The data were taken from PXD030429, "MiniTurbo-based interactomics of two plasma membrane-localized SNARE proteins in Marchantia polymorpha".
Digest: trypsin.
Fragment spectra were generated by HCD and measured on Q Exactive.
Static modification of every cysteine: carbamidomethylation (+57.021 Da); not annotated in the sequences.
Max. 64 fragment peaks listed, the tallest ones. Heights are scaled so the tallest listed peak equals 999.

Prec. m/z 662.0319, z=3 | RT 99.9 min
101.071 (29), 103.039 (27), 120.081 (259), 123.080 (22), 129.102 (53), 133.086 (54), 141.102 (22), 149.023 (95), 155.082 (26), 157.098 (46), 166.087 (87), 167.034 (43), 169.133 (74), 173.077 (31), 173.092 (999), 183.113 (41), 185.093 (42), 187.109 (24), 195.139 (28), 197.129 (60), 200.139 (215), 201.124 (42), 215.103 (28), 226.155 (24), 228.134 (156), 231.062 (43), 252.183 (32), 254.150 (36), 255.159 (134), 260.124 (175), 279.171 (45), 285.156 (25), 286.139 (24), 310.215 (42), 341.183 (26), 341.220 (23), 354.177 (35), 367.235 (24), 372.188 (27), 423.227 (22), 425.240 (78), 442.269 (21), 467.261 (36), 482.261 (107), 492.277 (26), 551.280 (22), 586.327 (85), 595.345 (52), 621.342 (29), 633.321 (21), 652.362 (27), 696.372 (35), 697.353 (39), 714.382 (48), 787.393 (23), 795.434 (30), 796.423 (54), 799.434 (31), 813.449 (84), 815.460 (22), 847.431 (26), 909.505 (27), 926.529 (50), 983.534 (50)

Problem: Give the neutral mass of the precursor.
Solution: 1983.074 Da, which is the difference m/z − 1.00728 multiplied by 3.

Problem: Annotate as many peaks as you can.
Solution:
ion	m/z
y2	173.092
y3	260.124
b2	228.134
b3	285.156
b4	372.188
b6	586.327
b7	714.382
b8	813.449
b9	926.529
y2-H2O	155.082
y8-H2O	787.393
b4-H2O	354.177
b5-H2O	467.261
b7-H2O	696.372
b7-NH3	697.353
b8-H2O	795.434
b8-NH3	796.423
b9-NH3	909.505
a2	200.139
internal SP-CO	157.098
internal PV-CO	169.133
internal SI-H2O	183.113
internal SP	185.093
internal DV-CO	187.109
internal PV	197.129
internal SI	201.124
internal DV	215.103
internal GPV	254.150
internal DVA	286.139
internal PVL	310.215
internal QVI	341.220
internal VIGP	367.235
internal PVLD	425.240
internal ITQV	442.269
internal PVLDVA	595.345
imm. Q	101.071
imm. F	120.081

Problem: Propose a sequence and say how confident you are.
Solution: NIGSITQVIGPVLDVAFSPG
Probability: 99%

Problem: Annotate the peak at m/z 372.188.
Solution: m/z 372.188 is due to b4, that is, the first 4 residues (NIGS), charge 1+.

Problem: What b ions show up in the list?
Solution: b2, b3, b4, b6, b7, b8 and b9.

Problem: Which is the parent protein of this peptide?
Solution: ATP synthase subunit beta, chloroplastic (atpB, P06284), residues 17 to 36.

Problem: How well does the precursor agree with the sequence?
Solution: The computed m/z is 662.0298; the error is therefore +3.1 ppm.